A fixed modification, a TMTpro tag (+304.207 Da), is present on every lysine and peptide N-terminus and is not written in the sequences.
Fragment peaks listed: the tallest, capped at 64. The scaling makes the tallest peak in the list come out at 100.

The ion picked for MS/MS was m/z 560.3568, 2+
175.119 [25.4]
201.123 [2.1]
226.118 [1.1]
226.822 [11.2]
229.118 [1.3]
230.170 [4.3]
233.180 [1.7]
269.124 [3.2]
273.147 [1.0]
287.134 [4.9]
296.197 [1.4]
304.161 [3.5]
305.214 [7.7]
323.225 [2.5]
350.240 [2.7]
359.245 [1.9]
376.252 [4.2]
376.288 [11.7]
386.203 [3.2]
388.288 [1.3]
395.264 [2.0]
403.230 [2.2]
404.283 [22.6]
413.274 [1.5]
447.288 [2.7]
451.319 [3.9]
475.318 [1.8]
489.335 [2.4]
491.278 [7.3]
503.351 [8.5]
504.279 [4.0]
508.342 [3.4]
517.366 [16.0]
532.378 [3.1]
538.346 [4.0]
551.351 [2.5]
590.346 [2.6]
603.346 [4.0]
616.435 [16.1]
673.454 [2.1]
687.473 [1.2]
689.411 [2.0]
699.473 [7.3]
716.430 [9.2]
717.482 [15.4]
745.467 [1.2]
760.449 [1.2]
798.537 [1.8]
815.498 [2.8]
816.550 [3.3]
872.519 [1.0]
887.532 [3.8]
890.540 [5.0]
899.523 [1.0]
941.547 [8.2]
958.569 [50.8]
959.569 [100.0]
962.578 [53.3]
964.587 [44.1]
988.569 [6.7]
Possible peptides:
* VLVTVER, confident
Modified residues: only the fixed ones
Theoretical neutral mass: 1118.6984 Da
Error: +0.6 ppm
Intensity explained: 31%
Bond coverage: 6 of 6
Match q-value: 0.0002
Taxon: Bdellovibrio bacteriovorus
Residues the ladder does not order: none
Peaks accounted for: y1 at 175.12; y2-NH3 at 287.13; y2 at 304.16; tag ion at 305.21; a1 at 376.29; y3-NH3 at 386.20; y3 at 403.23; b1 at 404.28; int(LVTV) at 413.27; y4 at 504.28; b2 at 517.37; prec-H2O^2+ at 551.35; y5 at 603.35; b3 at 616.44; b4-H2O at 699.47; y6 at 716.43; b4 at 717.48; b5-H2O at 798.54; b5 at 816.55

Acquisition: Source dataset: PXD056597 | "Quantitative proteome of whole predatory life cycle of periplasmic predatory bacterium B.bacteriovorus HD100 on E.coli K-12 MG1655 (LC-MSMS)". This sample is of Bdellovibrio bacteriovorus HD100 origin. Sample conditions: strain: HD100 and K-12 MG1655; material: cell pellet; genotype: wild type; medium: Ca/HEPES buffer. Proteolysis was carried out with trypsin. Data acquired on Orbitrap Fusion Lumos.